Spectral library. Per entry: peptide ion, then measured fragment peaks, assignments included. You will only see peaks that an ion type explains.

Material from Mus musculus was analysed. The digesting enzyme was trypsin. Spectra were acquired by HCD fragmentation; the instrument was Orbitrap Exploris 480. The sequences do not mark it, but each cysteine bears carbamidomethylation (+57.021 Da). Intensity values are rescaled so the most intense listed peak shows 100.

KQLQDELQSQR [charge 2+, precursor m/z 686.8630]
175.119 24 y1
239.151 18 b2-H2O
240.135 29 b2-NH3
257.161 21 b2
352.235 7 b3-H2O
370.249 7 b3
390.212 13 y3
518.273 8 y4
613.809 22 y10-H2O^2
622.816 7 y10^2
631.355 14 y5
678.345 62 precursor-NH3^2
760.396 31 y6
875.423 36 y7
1003.476 52 y8
1053.510 16 b9-NH3
1116.567 100 y9
1198.590 9 b10
1227.594 15 y10-NH3
1244.620 34 y10
Probability correct: 0.99

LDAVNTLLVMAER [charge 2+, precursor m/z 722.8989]
143.118 9 int(AV-CO)
171.113 4 int(AV)
175.119 11 y1
187.072 3 int(DA)
201.123 9 a2
213.161 2 int(LV)
214.120 2 int(VN)
216.098 4 int(NT)
227.176 6 int(LL)
229.118 41 b2
272.163 2 a3
282.146 2 b3-H2O
285.156 2 int(AVN)
286.140 4 int(DAV)
300.156 60 b3
304.163 3 y2
315.169 3 int(VNT)
329.184 3 int(NTL)
371.229 14 a4
375.199 8 y3
386.203 2 int(AVNT)
399.225 6 b4
442.269 2 int(NTLL)
506.239 24 y4
513.266 2 b5
514.787 3 y9-H2O^2
515.278 4 y9-NH3^2
596.306 5 b6-H2O
599.839 2 y11-H2O^2
605.308 32 y5
614.320 3 b6
657.352 2 y12-H2O^2
709.391 4 b7-H2O
714.387 3 precursor-NH3^2
718.392 52 y6
727.402 2 b7
831.477 39 y7
914.513 2 y8-H2O
932.523 35 y8
1028.558 11 y9-H2O
1029.544 16 y9-NH3
1046.567 100 y9
1127.632 2 y10-H2O
1128.599 4 y10-NH3
1145.637 17 y10
1216.670 11 y11
1314.678 2 y12-NH3
1331.700 8 y12
Probability correct: 0.99

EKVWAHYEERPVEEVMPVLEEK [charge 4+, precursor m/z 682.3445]
110.071 10 imm. H
129.102 59 y1-H2O
130.086 10 y1-NH3
136.076 72 imm. Y
147.113 27 y1
159.092 6 imm. W
169.134 7 int(PV-CO)
197.129 10 int(PV)
240.134 25 b2-H2O
258.145 17 b2
276.156 23 y2
357.706 42 y6^2
423.228 8 y7^2
439.257 7 int(PVLE)
518.281 21 y4
568.298 8 int(PVLEE)
594.951 8 b14^3
617.350 8 y5
677.846 30 precursor-H2O^4
678.092 50 precursor-NH3^4
678.341 35 precursor-NH3^4 13C
705.014 13 y17^3
714.406 100 y6
728.690 7 y18^3
790.723 17 y19^3
818.394 11 b13-H2O^2
823.746 29 y20^3
845.449 14 y7
882.922 52 b14-H2O^2
891.930 32 b14^2
906.956 9 y15^2
932.454 50 b15-H2O^2
941.458 40 b15^2
988.502 20 y16^2
997.982 16 b16-H2O^2
998.474 23 b16-NH3^2
1006.980 11 b16^2
1092.531 7 y18^2
Probability correct: 0.99

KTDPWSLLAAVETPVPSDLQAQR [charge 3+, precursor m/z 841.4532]
159.092 3 imm. W
169.134 17 int(PV-CO)
175.121 2 y1
197.129 8 int(PV)
213.087 4 int(DP)
229.118 4 int(VE)
298.176 3 int(TPV)
345.176 3 b3
374.215 4 y3
457.738 40 y8^2
502.275 3 y4
506.776 12 b9^2
542.295 10 b10^2
555.800 6 y10^2
591.825 6 b11^2
598.335 3 y5-NH3
606.323 7 y11^2
615.358 7 y5
656.353 4 b12^2
668.376 2 int(PWSLLA)
706.875 4 b13^2
707.380 6 b13^2 13C
730.385 6 y6
746.399 3 b14-H2O^2
746.896 4 b14-NH3^2
817.417 4 y7
828.425 6 b7
835.440 3 precursor-H2O^3
914.470 100 y8
941.507 8 b8
1012.540 12 b9
1013.539 12 y9
1083.592 28 b10
1110.594 67 y10
1182.662 13 b11
1211.639 10 y11
1311.695 7 b12
1312.697 7 b12 13C
1412.733 12 b13
Probability correct: 0.90

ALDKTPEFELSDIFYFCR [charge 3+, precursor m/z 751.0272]
120.081 100 imm. F
133.044 9 imm. C(cam)
136.076 60 imm. Y
157.134 24 a2
175.119 20 y1
185.129 12 b2
316.152 12 int(LSD)
335.151 10 y2
482.223 25 y3
529.301 8 b5
645.280 51 y4
745.028 11 precursor-H2O^3
755.385 15 b7
792.350 97 y5
902.464 14 b8
905.436 31 y6
1013.492 12 b9-H2O
1020.480 39 y7
1031.511 37 b9
1107.490 43 y8
1346.651 18 b12
Probability correct: 0.90